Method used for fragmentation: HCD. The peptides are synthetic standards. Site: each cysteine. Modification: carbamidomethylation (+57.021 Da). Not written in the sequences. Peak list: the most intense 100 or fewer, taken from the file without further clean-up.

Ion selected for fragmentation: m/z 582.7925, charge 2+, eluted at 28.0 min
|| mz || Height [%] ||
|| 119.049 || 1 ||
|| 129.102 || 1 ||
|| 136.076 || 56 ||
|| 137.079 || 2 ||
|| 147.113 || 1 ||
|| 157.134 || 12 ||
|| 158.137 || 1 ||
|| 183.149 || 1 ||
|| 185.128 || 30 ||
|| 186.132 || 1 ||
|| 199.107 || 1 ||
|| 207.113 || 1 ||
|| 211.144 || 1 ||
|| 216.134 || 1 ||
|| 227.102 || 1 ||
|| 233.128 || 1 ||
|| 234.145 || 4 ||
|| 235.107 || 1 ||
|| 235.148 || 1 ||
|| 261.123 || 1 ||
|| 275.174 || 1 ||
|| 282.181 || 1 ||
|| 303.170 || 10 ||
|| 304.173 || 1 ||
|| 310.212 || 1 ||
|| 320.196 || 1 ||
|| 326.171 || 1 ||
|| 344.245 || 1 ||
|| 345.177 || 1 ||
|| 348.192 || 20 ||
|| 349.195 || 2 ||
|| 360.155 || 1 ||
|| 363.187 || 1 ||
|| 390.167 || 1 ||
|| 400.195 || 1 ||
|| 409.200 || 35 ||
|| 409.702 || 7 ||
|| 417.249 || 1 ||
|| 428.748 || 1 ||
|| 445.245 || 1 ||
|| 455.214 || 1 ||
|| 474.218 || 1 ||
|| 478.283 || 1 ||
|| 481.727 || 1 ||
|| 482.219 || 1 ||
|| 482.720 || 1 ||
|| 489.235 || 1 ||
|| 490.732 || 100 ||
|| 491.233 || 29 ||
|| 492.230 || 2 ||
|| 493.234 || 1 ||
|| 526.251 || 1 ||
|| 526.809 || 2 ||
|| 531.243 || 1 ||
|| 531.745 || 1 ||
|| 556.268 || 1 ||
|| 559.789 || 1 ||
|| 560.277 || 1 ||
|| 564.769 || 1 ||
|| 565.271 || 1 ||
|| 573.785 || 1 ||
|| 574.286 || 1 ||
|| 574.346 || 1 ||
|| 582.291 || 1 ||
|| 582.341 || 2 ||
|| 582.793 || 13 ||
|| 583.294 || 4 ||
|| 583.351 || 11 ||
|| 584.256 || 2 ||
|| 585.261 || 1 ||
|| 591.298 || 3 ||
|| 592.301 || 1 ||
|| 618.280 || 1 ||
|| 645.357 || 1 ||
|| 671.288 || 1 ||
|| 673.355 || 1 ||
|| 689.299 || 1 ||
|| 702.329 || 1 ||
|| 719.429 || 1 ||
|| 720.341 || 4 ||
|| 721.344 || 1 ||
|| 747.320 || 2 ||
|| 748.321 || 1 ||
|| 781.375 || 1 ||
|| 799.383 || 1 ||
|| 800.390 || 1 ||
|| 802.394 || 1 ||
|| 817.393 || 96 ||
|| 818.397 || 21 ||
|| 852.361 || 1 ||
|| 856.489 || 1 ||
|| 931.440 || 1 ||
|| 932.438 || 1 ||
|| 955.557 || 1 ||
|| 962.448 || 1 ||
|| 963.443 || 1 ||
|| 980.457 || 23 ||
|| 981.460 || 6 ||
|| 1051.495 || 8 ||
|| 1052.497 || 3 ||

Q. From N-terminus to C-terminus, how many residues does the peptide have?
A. 10 amino acid residues.

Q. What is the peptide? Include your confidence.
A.
- LAYPEVEESK - 99%

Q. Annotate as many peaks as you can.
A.
y1-H2O+ 129.10
Imm-Y 136.08
Imm-Y iso1 137.08
y1+ 147.11
a2+ 157.13
a2+ iso1 158.14
b2+ 185.13
b2+ iso1 186.13
PE-CO internal 199.11
AY-CO internal 207.11
y2-H2O+ 216.13
PE internal 227.10
YP-CO internal 233.13
y2+ 234.15
AY internal 235.11
y2+ iso1 235.15
YP internal 261.12
a3+ 320.20
PEV internal 326.17
y3-H2O+ 345.18
b3+ 348.19
b3+ iso1 349.20
y3+ 363.19
YPE internal 390.17
y7-H2O++ 400.20
y7++ 409.20
y7++ iso1 409.70
a4+ 417.25
b4+ 445.25
PEVE internal 455.21
y4-H2O+ 474.22
y8-H2O++ 481.73
y8-NH3++ 482.22
y8-NH3++ iso1 482.72
YPEV internal 489.24
y8++ 490.73
y8++ iso1 491.23
y4+ 492.23
y4+ iso1 493.23
y9++ 526.25
precursor-H2O++ 573.79
precursor-H2O++ iso1 574.29
precursor++ 582.79
precursor++ iso1 583.29
PEVEE internal 584.26
PEVEE internal iso1 585.26
y5+ 591.30
y5+ iso1 592.30
a6+ 645.36
PEVEES internal 671.29
b6+ 673.36
y6-H2O+ 702.33
y6+ 720.34
y6+ iso1 721.34
y7-H2O+ 799.38
y7-H2O+ iso1 800.39
b7+ 802.39
y7+ 817.39
y7+ iso1 818.40
b8+ 931.44
b8+ iso1 932.44
y8-H2O+ 962.45
y8+ 980.46
y8+ iso1 981.46
y9+ 1051.50
y9+ iso1 1052.50